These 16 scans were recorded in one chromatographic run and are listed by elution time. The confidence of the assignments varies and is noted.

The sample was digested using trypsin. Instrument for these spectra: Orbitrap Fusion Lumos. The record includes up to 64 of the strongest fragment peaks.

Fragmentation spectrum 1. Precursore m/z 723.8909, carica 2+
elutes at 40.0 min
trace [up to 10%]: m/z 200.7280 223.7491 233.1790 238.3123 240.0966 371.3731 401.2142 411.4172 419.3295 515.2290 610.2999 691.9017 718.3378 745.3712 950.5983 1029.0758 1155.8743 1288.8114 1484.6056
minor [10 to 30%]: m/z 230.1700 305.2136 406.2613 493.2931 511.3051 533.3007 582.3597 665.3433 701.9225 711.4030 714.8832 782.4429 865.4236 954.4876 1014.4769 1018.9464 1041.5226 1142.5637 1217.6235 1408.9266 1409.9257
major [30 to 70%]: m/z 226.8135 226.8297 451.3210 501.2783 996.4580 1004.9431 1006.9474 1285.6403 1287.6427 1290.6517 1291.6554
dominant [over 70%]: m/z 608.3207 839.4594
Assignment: [+304.2071]-TSN[+0.9840]GAEMK[+304.2071]
Chance of being right: 0.99
Close rivals: none found
Fragment annotation: 305.21 [cleaved tag], 406.26 [b1], 451.32 [y1], 493.29 [b2], 582.36 [y2], 608.32 [b3], 665.34 [b4], 711.40 [y3], 714.88 [precursor-H2O(2+)], 782.44 [y4], 839.46 [y5], 865.42 [b6], 954.49 [y6], 996.46 [b7], 1041.52 [y7]

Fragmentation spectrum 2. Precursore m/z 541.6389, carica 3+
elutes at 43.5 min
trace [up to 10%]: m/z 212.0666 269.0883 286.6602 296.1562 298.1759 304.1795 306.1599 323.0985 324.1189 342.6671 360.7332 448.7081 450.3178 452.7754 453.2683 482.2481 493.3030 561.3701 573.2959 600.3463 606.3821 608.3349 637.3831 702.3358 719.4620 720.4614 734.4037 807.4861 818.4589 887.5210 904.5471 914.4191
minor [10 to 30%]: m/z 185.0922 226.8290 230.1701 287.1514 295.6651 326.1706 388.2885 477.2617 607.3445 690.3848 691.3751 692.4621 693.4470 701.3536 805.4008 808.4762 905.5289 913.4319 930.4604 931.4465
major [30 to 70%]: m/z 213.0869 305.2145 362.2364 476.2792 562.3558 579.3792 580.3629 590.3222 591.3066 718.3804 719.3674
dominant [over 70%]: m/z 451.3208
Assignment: [+304.2071]-GNNQ[+0.9840]PDIQK[+304.2071]
Chance of being right: 0.45
Close rivals: [+304.2071]-GNN[+0.9840]QPDIQK[+304.2071] (confidence 0.15); [+304.2071]-GN[+0.9840]NQPDIQK[+304.2071] (confidence 0.15); [+304.2071]-GNNQPDIQ[+0.9840]K[+304.2071] (confidence 0.05); something unlisted (confidence 0.20)
The fragments leave the site open.
Fragment annotation (first sequence): 305.21 [cleaved tag], 326.17 [int(PDI)], 362.24 [b1], 451.32 [y1], 452.78 [y5(2+)], 476.28 [b2], 561.37 [y2-H2O], 562.36 [y2-NH3], 573.30 [b3-NH3], 579.38 [y2], 590.32 [b3], 691.38 [a4], 692.46 [y3], 701.35 [b4-H2O], 702.34 [b4-NH3], 719.37 [b4], 807.49 [y4], 887.52 [y5-NH3], 904.55 [y5], 913.43 [b6-H2O], 914.42 [b6-NH3], 931.45 [b6]

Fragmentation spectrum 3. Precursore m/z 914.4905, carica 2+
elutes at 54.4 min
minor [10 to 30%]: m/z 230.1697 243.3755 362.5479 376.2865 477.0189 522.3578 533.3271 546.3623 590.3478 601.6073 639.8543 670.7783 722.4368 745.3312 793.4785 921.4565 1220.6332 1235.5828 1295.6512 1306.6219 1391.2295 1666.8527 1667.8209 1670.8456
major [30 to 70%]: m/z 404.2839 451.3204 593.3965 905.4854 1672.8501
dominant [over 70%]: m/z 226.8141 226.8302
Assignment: [+304.2071]-VEGW[+15.9949]ENAEAAK[+304.2071]
Chance of being right: 0.70
Close rivals: something unlisted (confidence 0.30)
Fragment annotation: 376.29 [a1], 404.28 [b1], 451.32 [y1], 522.36 [y2], 533.33 [b2], 590.35 [b3], 593.40 [y3], 722.44 [y4], 793.48 [y5], 905.49 [precursor-H2O(2+)], 921.46 [b5], 1220.63 [y8-H2O], 1235.58 [b8], 1295.65 [y9], 1306.62 [b9]

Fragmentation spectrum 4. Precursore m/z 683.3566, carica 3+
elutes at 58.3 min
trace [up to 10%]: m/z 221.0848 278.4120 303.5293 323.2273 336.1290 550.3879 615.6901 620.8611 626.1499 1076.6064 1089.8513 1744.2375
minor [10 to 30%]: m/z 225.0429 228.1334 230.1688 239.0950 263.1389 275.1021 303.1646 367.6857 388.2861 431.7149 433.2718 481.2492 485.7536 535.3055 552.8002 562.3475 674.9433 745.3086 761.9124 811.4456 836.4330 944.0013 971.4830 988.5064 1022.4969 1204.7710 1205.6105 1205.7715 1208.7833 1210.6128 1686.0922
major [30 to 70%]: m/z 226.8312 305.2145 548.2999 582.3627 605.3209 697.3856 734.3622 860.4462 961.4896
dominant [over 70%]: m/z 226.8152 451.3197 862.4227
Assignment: [+304.2071]-GAGDEQVVQYDMK[+304.2071]
Chance of being right: 0.50
Close rivals: [+304.2071]-GADGEQVVQYDMK[+304.2071] (confidence 0.40)
The fragments do not clearly separate these candidates.
Fragment annotation (first sequence): 228.13 [int(QV)], 305.21 [cleaved tag], 433.27 [b2], 451.32 [y1], 485.75 [y5-H2O(2+)], 582.36 [y2], 605.32 [b4], 697.39 [y3], 734.36 [b5], 860.45 [y4], 862.42 [b6], 961.49 [b7], 971.48 [y5-NH3], 988.51 [y5]

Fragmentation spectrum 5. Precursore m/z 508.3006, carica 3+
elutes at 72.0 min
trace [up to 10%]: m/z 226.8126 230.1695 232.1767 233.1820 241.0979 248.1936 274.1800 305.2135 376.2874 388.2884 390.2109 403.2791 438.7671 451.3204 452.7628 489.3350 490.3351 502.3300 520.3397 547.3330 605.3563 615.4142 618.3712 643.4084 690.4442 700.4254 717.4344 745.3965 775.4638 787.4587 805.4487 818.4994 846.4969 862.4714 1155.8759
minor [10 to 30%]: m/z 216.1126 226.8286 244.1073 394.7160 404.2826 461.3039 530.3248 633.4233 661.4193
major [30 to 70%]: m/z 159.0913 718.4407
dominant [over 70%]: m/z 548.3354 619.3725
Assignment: [+304.2071]-VGSLGWAN[-17.0265]K[+304.2071]
Chance of being right: 0.70
Close rivals: something unlisted (confidence 0.30)
Fragment annotation: 159.09 [immonium W], 216.11 [int(GW-CO)], 244.11 [int(GW)], 305.21 [cleaved tag], 376.29 [a1], 394.72 [y4-NH3(2+)], 404.28 [b1], 451.32 [y1], 461.30 [b2], 520.34 [a3], 530.32 [b3-H2O], 548.34 [b3], 619.37 [y3], 633.42 [a4], 643.41 [b4-H2O], 661.42 [b4], 690.44 [a5], 700.43 [b5-H2O], 718.44 [b5], 805.45 [y4], 862.47 [y5]

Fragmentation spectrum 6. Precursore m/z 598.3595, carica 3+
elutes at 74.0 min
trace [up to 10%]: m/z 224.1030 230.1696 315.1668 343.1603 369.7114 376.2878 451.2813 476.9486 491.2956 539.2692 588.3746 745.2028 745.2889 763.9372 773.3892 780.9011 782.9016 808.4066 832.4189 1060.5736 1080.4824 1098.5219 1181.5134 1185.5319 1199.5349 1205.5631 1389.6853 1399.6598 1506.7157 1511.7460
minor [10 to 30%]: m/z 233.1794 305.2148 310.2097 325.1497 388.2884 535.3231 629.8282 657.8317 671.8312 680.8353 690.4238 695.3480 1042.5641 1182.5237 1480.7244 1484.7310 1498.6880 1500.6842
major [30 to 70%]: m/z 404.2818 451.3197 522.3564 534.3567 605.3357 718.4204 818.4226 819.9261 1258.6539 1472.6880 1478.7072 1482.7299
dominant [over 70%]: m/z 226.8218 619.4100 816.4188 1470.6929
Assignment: [+304.2071]-WNIPSGTIPAK[+304.2071] at M+1
Chance of being right: 0.99
Close rivals: none found
Fragment annotation: 305.21 [cleaved tag], 310.21 [y3(2+)], 343.16 [int(PSGT)], 451.32 [y1], 491.30 [b1], 522.36 [y2], 605.34 [b2], 619.41 [y3], 690.42 [a3], 718.42 [b3], 1042.56 [b7-H2O], 1060.57 [b7]

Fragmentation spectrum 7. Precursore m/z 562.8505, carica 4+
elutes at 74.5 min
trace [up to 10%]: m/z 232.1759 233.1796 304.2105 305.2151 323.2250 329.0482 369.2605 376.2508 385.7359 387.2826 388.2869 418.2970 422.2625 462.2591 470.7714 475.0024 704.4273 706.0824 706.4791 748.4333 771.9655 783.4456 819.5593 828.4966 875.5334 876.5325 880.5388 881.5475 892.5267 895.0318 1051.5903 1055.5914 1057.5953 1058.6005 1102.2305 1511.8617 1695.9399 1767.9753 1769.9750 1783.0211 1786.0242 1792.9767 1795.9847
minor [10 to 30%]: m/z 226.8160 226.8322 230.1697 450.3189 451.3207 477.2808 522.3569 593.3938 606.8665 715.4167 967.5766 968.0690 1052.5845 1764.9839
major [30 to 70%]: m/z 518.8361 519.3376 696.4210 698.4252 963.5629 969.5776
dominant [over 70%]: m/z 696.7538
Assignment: none found

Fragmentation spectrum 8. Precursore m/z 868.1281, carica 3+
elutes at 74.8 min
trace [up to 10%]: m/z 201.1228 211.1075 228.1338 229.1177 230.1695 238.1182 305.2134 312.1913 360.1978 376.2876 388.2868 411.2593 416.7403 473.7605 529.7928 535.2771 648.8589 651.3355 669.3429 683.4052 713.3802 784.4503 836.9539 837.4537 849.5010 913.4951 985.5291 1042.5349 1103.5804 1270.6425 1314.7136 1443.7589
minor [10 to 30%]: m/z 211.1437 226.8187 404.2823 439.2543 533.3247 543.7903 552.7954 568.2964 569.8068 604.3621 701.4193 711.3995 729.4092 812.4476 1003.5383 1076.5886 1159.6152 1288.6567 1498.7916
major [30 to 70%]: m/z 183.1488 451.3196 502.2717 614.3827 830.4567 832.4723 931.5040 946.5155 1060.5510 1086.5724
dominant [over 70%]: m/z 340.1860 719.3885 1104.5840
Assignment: [+304.2071]-VEADLNGTPIEVETTS[+27.9949]YK[+304.2071]
Chance of being right: 0.70
Close rivals: [+304.2071]-VEADLNGTPIEVETT[+27.9949]SYK[+304.2071] (confidence 0.20)
The fragments leave the site open.
Fragment annotation (first sequence): 183.15 [int(PI-CO)], 201.12 [int(DL-CO)], 211.14 [int(PI)], 228.13 [int(LN)], 229.12 [int(DL)], 305.21 [cleaved tag], 312.19 [int(TPI)], 340.19 [int(PIE)], 376.29 [a1], 404.28 [b1], 439.25 [int(PIEV)], 451.32 [y1], 533.32 [b2], 568.30 [int(PIEVE)], 604.36 [b3], 614.38 [y2], 669.34 [int(PIEVET)], 711.40 [y3-H2O], 719.39 [b4], 729.41 [y3], 812.45 [y4-H2O], 830.46 [y4], 832.47 [b5], 913.50 [y5-H2O], 931.50 [y5], 946.52 [b6], 985.53 [b7-H2O], 1003.54 [b7], 1042.53 [y6-H2O], 1060.55 [y6], 1076.59 [a8], 1086.57 [b8-H2O], 1104.58 [b8], 1159.62 [y7], 1270.64 [y8-H2O], 1288.66 [y8], 1314.71 [b10], 1443.76 [b11], 1498.79 [y10]

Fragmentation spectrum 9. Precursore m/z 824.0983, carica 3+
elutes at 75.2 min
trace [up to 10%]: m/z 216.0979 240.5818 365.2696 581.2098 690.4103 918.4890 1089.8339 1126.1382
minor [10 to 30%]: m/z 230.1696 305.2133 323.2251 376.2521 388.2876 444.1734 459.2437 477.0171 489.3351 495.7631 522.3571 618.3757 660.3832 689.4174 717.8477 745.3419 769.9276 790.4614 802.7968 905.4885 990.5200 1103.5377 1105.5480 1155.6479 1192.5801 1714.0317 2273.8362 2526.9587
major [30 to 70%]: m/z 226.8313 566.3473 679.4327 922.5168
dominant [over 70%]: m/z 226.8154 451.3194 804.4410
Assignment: [+304.2071]-ALEADWDSQNINELDK[+304.2071] at M+1
Chance of being right: 0.99
Close rivals: none found
Fragment annotation: 216.10 [int(SQ)], 305.21 [cleaved tag], 376.25 [b1], 451.32 [y1], 489.34 [b2], 566.35 [y2], 618.38 [b3], 679.43 [y3], 689.42 [b4], 790.46 [y4-H2O], 804.44 [b5], 905.49 [y5-NH3], 922.52 [y5], 990.52 [b6], 1105.55 [b7], 1192.58 [b8]

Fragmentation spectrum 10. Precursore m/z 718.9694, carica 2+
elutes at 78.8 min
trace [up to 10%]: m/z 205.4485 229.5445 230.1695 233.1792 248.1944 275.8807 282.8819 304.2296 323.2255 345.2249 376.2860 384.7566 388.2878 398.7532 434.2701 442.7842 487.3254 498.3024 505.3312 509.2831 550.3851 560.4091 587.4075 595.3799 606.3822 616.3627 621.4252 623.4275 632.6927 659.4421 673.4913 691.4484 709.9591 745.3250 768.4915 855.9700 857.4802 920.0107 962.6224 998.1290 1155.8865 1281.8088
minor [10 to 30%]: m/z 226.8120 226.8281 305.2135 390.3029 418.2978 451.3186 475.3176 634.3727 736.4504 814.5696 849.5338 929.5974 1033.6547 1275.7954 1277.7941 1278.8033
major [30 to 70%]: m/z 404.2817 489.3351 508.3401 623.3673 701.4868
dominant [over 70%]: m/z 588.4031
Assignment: [+304.2071]-VALLLN[+0.9840]GK[+304.2071]
Chance of being right: 0.99
Close rivals: none found
Fragment annotation: 305.21 [cleaved tag], 376.29 [a1], 404.28 [b1], 451.32 [y1], 475.32 [b2], 508.34 [y2], 560.41 [a3], 588.40 [b3], 623.37 [y3], 673.49 [a4], 701.49 [b4], 709.96 [precursor-H2O(2+)], 736.45 [y4], 814.57 [b5], 849.53 [y5], 929.60 [b6], 962.62 [y6], 1033.65 [y7]

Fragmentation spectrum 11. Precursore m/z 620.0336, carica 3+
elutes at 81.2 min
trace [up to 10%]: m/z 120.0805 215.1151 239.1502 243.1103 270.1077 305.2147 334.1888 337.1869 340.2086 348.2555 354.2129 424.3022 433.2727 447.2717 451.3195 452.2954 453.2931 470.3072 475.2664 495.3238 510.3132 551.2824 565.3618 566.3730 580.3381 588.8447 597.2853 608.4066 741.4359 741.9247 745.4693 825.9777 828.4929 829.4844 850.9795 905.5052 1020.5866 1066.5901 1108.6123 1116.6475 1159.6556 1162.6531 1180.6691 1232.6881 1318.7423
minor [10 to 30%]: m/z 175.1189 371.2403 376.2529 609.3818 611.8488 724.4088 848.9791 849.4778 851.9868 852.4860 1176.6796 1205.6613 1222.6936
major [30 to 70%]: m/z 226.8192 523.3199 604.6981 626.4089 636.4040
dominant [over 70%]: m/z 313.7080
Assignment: [+304.2071]-AFLPGS[+27.9949]LVDVRPVR
Chance of being right: 0.85
Close rivals: something unlisted (confidence 0.15)
Fragment annotation: 120.08 [immonium F], 175.12 [y1], 270.11 [int(PGS[+27.9949])], 305.21 [cleaved tag], 313.71 [y5(2+)], 348.26 [a1], 354.21 [y3-NH3], 371.24 [y3], 376.25 [b1], 452.30 [int(VRPV)], 495.32 [a2], 510.31 [y4-NH3], 523.32 [b2], 597.29 [int(PGS[+27.9949]LVD)], 608.41 [a3], 609.38 [y5-NH3], 611.85 [y11(2+)], 626.41 [y5], 636.40 [b3], 724.41 [y6-NH3], 741.44 [y6], 741.92 [y13(2+)], 905.51 [b6], 1108.61 [y10-NH3], 1205.66 [y11-NH3], 1222.69 [y11], 1232.69 [b9], 1318.74 [y12-NH3]

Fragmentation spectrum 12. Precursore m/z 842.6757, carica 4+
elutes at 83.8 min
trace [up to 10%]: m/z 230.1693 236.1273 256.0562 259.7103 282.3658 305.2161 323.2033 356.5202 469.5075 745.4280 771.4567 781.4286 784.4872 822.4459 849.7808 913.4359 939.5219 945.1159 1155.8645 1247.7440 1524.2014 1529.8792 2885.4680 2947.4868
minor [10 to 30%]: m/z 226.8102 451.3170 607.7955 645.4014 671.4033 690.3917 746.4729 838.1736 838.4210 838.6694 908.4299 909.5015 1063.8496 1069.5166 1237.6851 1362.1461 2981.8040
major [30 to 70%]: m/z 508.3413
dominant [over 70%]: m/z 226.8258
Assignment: [+304.2071]-FRPYVGAGINYTTFFDNGFNDHGK[+304.2071] with a sodium ion in place of a proton (+21.982 Da); the site is not settled
Chance of being right: 0.40
Close rivals: something unlisted (confidence 0.60)
Fragment annotation: 305.22 [cleaved tag], 323.20 [y3(2+)], 451.32 [y1], 508.34 [y2], 607.80 [y8(2+)], 645.40 [y3], 690.39 [b10(2+)], 822.45 [b12(2+)], 838.17 [precursor-H2O(4+)], 838.42 [precursor-NH3(4+)], 838.67 [precursor-NH3(4+) iso1], 1362.15 [b21(2+)]

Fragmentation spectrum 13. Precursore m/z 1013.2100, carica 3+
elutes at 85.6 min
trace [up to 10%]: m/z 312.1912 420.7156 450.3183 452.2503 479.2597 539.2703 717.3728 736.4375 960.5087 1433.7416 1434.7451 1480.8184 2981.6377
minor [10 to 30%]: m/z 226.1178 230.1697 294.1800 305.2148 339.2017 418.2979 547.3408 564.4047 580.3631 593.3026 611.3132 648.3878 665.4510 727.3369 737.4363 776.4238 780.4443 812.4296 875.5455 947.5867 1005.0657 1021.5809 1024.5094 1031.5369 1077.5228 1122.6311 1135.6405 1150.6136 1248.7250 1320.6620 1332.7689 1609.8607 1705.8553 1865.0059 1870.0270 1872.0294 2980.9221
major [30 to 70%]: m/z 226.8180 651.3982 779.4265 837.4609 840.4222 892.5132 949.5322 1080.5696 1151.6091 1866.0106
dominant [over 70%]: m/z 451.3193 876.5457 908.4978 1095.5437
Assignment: [+304.2071]-M[+15.9949]GW[+31.9898]LPSAPQLGTNPLTIAGEAEK[+304.2071]
Chance of being right: 0.90
Close rivals: none found
Fragment annotation: 226.12 [int(PQ)], 294.18 [int(PLT-H2O)], 305.21 [cleaved tag], 312.19 [int(PLT)], 339.20 [int(PQL)], 451.32 [y1], 452.25 [b1], 580.36 [y2], 611.31 [int(PQLGTN)], 651.40 [y3], 727.34 [b3], 776.42 [b4-CH4SO], 780.44 [y4], 812.43 [a4], 837.46 [y5], 840.42 [b4], 908.50 [y6], 960.51 [b6-CH4SO], 1021.58 [y7], 1024.51 [b6], 1077.52 [b7-H2O], 1095.54 [b7], 1122.63 [y8], 1320.66 [b9], 1332.77 [y10], 1433.74 [b10], 1434.75 [b10 iso1], 1705.86 [b13]

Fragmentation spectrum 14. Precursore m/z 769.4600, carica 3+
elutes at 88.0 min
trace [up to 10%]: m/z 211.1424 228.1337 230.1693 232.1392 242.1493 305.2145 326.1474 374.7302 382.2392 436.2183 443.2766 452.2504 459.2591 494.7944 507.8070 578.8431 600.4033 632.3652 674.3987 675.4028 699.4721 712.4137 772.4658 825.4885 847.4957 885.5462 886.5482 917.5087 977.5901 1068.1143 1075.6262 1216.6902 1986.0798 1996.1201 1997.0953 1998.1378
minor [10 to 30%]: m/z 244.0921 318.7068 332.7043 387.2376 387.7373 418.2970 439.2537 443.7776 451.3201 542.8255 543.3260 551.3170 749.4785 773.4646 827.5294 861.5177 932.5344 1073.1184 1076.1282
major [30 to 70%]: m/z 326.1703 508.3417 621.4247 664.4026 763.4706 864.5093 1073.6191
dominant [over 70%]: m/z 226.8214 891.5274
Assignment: [+304.2071]-M[+15.9949]VIVQPLDLLN[+0.9840]QIGK[+304.2071]
Chance of being right: 0.90
Close rivals: [+304.2071]-M[+15.9949]VIVQPLDLLNQ[+0.9840]IGK[+304.2071] (confidence 0.10)
The fragments leave the site open.
Fragment annotation (first sequence): 305.21 [cleaved tag], 326.17 [int(PLD)], 439.25 [int(PLDL)], 451.32 [y1], 452.25 [b1], 508.34 [y2], 551.32 [b2], 600.40 [b3-CH4SO], 621.42 [y3], 664.40 [b3], 699.47 [b4-CH4SO], 749.48 [y4], 763.47 [b4], 827.53 [b5-CH4SO], 864.51 [y5], 891.53 [b5], 977.59 [y6], 1216.69 [b8]

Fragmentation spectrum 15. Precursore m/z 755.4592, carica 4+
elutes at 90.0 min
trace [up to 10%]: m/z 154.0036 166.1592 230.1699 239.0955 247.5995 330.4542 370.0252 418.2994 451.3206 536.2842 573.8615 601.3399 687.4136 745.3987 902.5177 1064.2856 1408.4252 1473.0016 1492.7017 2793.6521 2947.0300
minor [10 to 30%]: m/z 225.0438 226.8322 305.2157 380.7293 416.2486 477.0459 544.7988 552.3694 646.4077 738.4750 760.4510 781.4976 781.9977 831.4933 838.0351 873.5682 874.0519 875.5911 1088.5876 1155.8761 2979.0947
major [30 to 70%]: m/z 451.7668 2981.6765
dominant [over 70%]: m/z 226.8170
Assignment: [+304.2071]-LLDNAAADLAAISGQ[-17.0265]K[+304.2071]PLITK[+304.2071]
Chance of being right: 0.75
Close rivals: something unlisted (confidence 0.25)
Fragment annotation: 305.22 [cleaved tag], 418.30 [b1], 451.32 [y1], 552.37 [y2], 646.41 [b3], 738.48 [y8(2+)], 760.45 [b4], 782.00 [y9(2+)], 831.49 [b5], 874.05 [y11(2+)], 875.59 [y5], 902.52 [b6], 1088.59 [b8]

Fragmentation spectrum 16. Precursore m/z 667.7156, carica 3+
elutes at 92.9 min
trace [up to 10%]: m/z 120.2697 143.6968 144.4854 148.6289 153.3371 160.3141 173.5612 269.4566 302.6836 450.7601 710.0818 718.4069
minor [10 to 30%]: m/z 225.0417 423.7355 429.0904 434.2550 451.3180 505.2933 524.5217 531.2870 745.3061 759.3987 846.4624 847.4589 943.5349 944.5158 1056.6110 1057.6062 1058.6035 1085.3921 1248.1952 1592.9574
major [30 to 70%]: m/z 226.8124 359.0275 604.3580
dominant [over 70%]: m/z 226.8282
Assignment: [+304.2071]-EAVNQVIALLDS[+27.9949]GALR
Chance of being right: 0.85
Close rivals: something unlisted (confidence 0.15)
Fragment annotation: 434.26 [b1], 505.29 [b2], 531.29 [y5], 604.36 [b3], 718.41 [b4], 759.40 [y7], 846.46 [b5], 943.53 [y9], 1056.61 [y10], 1058.60 [b7]